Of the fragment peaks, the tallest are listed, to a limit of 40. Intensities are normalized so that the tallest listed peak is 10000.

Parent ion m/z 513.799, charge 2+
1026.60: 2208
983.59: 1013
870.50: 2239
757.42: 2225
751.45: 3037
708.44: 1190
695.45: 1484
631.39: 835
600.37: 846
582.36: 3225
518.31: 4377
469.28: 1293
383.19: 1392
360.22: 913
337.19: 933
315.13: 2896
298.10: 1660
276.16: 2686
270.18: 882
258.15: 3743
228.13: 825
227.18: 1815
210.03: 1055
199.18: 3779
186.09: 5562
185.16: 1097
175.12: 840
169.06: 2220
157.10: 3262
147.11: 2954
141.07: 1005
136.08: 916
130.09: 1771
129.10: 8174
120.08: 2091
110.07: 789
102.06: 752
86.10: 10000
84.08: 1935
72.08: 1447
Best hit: [+43.0058]-ILLRPDEK
Assignment confidence: strong, 90%
Modified residues: carbamylation on the N-terminus
Chemical formula: C45H79N13O14
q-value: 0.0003
Source protein: ATP-dependent 6-phosphofructokinase subunit beta (PFK2, P16862)
Location: 59-66
Protein's organism: Saccharomyces cerevisiae
Neutral mass: 1025.583 Da
Residues whose order the peaks leave open: L3-D6
Peak labels:
imm. K-NH3	84.08
imm. L/I	86.10
imm. E	102.06
a1	129.10
y1-NH3	130.09
y1	147.11
b1	157.10
int(LL-CO)	199.18
int(LL)	227.18
y2-H2O	258.15
b2	270.18
y2	276.16
b6	751.45
y6	757.42
y7	870.50

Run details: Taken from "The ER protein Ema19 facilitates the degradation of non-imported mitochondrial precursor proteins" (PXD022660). Organisms in this study: Chlamydomonas reinhardtii and Saccharomyces cerevisiae. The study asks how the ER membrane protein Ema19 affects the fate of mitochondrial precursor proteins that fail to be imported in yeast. Sample details: material: cell lysate; medium: full medium with 2% glucose; extract: GFP-Trap co-immunoprecipitation, on-bead tryptic digest. Proteins were digested with trypsin. The mass spectrometer used for acquisition was Q Exactive HF. Where isotope peaks gave a fragment's charge, it was converted to its singly charged m/z.